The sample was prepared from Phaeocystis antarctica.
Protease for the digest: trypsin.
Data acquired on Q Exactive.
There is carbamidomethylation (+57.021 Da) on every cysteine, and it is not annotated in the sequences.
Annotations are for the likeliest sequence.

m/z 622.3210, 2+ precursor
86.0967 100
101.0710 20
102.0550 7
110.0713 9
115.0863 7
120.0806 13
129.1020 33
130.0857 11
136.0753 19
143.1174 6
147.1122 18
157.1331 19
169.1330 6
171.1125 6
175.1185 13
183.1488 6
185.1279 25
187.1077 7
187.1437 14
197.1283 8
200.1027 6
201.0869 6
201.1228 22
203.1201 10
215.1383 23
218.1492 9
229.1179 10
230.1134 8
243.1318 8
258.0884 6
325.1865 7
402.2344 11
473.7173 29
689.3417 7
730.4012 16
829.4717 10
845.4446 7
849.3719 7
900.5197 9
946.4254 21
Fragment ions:
147.11 → y1
218.15 → y2
402.23 → y4
689.34 → y7
849.37 → y8
946.43 → y9
473.72 → y9²⁺
185.13 → b2
129.10 → y1-H2O
130.09 → y1-NH3
201.12 → y2-NH3
157.13 → a2
258.09 → int PC
86.10 → imm. L/I
Peptide candidates:
1. ALIPCADTPSAK (prob. 99%)
Molecular formula: C53H90N14O18S | Calculated monoisotopic mass: 1242.6278 Da | Explained intensity: 55% | Bonds covered: 7 of 11 | Neutral mass: 1242.627 Da | Residues the ladder does not order: A1-L2, A6-T8, P9-S10